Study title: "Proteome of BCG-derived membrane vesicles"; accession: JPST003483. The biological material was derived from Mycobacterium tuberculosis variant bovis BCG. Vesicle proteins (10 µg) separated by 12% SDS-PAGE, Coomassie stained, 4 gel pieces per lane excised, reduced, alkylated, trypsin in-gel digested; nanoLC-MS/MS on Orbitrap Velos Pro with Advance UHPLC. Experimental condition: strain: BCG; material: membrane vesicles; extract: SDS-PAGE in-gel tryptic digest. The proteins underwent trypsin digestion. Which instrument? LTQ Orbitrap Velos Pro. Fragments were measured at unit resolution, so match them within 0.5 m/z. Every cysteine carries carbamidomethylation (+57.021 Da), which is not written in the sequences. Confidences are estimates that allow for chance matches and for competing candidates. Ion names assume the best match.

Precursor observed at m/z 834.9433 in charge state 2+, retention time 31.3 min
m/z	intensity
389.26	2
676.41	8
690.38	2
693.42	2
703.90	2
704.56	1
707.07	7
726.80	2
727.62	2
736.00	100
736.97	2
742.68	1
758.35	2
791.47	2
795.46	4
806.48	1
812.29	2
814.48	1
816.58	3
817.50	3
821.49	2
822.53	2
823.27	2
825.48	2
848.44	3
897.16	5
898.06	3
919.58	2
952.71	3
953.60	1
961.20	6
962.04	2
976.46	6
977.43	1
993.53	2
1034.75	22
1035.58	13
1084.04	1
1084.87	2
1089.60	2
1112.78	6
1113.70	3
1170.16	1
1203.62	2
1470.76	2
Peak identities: 791.47 is y7, 848.44 is y8 +G, 976.46 is y10 +GA, 736.00 is y15^2+, 821.49 is b9, 993.53 is b11 +GD, 977.43 is y10 M+1
Candidate peptides:
- VVPGLNLGAGDPM[+15.9949]SGLR [0.99]
Formula: C71H121N21O23S | Calculated monoisotopic mass: 1667.8665 Da | Error: +3.3 ppm | Share of listed intensity explained: 48% | Backbone bonds with an ion: 5 of 16 | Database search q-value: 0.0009 | Source protein: Isoniazid-induced protein IniB (iniB, P9WJ97) | Protein's organism: Mycobacterium tuberculosis | Observed mass: 1667.872 Da | Cleavage: one end was not made by the enzyme